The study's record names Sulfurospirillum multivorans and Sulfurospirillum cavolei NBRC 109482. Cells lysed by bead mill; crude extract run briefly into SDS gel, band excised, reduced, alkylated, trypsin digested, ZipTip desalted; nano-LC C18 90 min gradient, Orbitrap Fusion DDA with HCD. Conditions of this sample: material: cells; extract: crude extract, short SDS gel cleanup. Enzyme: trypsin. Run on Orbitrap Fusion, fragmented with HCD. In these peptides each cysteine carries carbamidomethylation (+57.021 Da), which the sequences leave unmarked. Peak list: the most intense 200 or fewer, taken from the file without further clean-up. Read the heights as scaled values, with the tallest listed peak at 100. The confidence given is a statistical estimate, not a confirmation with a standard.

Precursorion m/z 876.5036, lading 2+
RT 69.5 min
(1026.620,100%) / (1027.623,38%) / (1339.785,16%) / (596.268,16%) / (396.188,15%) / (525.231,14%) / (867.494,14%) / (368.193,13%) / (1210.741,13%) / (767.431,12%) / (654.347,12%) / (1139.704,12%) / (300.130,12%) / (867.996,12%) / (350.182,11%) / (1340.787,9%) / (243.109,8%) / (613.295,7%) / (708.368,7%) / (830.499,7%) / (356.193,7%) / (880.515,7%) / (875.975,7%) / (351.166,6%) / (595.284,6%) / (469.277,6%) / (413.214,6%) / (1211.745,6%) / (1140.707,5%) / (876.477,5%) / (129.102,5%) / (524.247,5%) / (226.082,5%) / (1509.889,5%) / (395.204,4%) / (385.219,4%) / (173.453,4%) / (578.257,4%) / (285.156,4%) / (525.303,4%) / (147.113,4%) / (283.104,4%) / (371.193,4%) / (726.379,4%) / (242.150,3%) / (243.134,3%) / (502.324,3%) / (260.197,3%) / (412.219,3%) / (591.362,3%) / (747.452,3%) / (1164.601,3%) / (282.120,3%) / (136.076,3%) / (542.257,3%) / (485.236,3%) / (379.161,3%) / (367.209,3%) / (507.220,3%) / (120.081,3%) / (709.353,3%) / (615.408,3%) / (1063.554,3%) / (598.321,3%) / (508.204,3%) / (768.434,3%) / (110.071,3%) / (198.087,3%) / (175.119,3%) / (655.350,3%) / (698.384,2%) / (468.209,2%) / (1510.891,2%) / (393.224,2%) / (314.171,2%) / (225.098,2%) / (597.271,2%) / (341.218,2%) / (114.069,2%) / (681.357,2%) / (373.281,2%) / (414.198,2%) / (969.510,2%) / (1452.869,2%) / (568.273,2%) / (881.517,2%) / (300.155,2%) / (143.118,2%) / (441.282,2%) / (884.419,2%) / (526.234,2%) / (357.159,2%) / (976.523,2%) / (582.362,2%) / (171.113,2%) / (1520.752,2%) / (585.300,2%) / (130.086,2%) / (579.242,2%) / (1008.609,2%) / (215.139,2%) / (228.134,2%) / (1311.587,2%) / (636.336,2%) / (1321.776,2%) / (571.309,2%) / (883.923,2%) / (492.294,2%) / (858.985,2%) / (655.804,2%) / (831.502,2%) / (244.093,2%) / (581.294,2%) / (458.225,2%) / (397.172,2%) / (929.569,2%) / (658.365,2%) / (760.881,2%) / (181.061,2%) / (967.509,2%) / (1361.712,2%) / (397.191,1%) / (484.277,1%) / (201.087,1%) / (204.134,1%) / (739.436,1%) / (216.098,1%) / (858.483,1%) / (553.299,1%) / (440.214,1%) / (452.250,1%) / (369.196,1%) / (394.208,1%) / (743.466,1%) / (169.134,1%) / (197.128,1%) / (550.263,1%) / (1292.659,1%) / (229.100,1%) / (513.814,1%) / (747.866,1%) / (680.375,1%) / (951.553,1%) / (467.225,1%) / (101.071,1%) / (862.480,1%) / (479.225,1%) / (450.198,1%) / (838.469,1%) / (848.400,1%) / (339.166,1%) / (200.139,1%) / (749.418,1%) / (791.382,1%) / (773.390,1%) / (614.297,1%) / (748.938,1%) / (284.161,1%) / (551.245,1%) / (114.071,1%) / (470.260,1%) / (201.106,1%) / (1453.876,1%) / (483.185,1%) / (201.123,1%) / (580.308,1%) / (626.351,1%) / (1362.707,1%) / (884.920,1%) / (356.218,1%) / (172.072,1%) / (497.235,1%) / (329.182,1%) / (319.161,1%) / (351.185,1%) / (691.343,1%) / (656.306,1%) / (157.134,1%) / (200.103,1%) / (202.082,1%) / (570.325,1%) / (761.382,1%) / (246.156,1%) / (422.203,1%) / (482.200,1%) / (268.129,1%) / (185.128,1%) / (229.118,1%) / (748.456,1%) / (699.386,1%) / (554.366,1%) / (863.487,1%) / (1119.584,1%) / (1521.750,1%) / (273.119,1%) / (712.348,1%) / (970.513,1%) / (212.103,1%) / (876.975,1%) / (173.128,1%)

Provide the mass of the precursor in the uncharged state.
1750.993 Da, i.e. (m/z − 1.00728) × 2.

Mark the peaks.
y1 147.113, y2 260.197, y3 373.281, y4 502.324, y5 615.408, y6 743.466, y7 830.499, y8 929.569, y9 1026.620, y9++ 513.814, y10 1139.704, y11 1210.741, y12 1339.785, y13 1452.869, y14 1509.889, b2 243.109, b3 300.130, b4 413.214, b5 542.257, b6 613.295, b7 726.379, y1-H2O 129.102, y1-NH3 130.086, y9-H2O 1008.609, y12-H2O 1321.776, b2-H2O 225.098, b2-NH3 226.082, b3-H2O 282.120, b3-NH3 283.104, b4-H2O 395.204, b4-NH3 396.188, b5-H2O 524.247, b5-NH3 525.231, b6-H2O 595.284, b6-NH3 596.268, b7-H2O 708.368, b7-NH3 709.353, b11-H2O 1119.584, b13-H2O 1361.712, a1 101.071, a4 385.219, a6 585.300, a7 698.384, parent-H2O++ 867.494, internal-GI-CO 143.118, internal-AI-CO 157.134, internal-PV-CO 169.134, internal-GI 171.113, internal-NG 172.072, internal-AI 185.128, internal-PV 197.128, internal-SQ-H2O 198.087, internal-EA 201.087, internal-IE-CO 215.139, internal-SQ 216.098, internal-QL 242.150, internal-IE 243.134, internal-PVS 284.161, internal-NGI 285.156, internal-GIE 300.155, internal-IEA 314.171, internal-SQL 329.182, internal-LEI 356.218, internal-QLE 371.193, internal-PVSQ 412.219, internal-NGIE 414.198, internal-SQLE 458.225, internal-QLEI 484.277, internal-PVSQL 525.303, internal-PVSQLE 654.347, b4-NH3 13C 397.191, b5-NH3 13C 526.234, b6-NH3 13C 597.271, b6 13C 614.297, internal-PVSQLE 13C 655.350, a7 13C 699.386, y7 13C 831.502, parent-H2O++ 13C 867.996, y9 13C 1027.623, y10 13C 1140.707, y11 13C 1211.745, y12 13C 1340.787, b13-H2O 13C 1362.707, y13 13C 1453.876, y14 13C 1510.891

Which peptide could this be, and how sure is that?
QNGIEAIPVSQLEILK
Confidence: near certain

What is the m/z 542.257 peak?
The signal at m/z 542.257 corresponds to b5, namely the first 5 residues (QNGIE), charge 1+.